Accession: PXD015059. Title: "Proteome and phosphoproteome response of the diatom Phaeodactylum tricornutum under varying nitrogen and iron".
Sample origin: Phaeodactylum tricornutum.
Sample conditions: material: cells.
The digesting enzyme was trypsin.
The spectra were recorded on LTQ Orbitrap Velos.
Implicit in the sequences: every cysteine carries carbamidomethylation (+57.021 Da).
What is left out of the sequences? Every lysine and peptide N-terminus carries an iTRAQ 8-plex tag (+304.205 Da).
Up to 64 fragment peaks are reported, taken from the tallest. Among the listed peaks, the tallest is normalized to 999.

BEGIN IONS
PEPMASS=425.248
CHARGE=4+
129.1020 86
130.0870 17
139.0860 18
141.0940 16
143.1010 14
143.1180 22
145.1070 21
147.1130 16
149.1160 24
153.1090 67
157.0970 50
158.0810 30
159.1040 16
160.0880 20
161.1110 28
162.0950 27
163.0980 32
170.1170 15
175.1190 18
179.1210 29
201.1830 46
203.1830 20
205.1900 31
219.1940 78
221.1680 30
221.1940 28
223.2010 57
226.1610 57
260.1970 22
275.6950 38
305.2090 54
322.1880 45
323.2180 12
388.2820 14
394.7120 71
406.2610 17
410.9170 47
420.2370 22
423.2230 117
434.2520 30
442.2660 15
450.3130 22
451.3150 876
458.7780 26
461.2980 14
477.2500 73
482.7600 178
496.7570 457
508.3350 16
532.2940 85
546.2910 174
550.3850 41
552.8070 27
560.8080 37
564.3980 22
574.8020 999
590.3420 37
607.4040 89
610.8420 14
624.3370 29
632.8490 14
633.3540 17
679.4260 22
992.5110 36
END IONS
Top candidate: DRPN(deam)GFVGVK 0.98
Modifications: deamidation on N4
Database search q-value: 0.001
Protein's organism: Phaeodactylum tricornutum
Observed mass: 1696.963 Da
Order taken from the database: R2-N4
Labelled peaks: {"451.3150": "y1", "226.1610": "y1++", "550.3850": "y2", "275.6950": "y2++", "607.4040": "y3", "420.2370": "b1", "394.7120": "b4++", "423.2230": "b5++", "992.5110": "b6", "496.7570": "b6++", "546.2910": "b7++", "574.8020": "b8++", "624.3370": "b9++", "129.1020": "VG-CO internal", "157.0970": "VG internal", "305.2090": "whole tag"}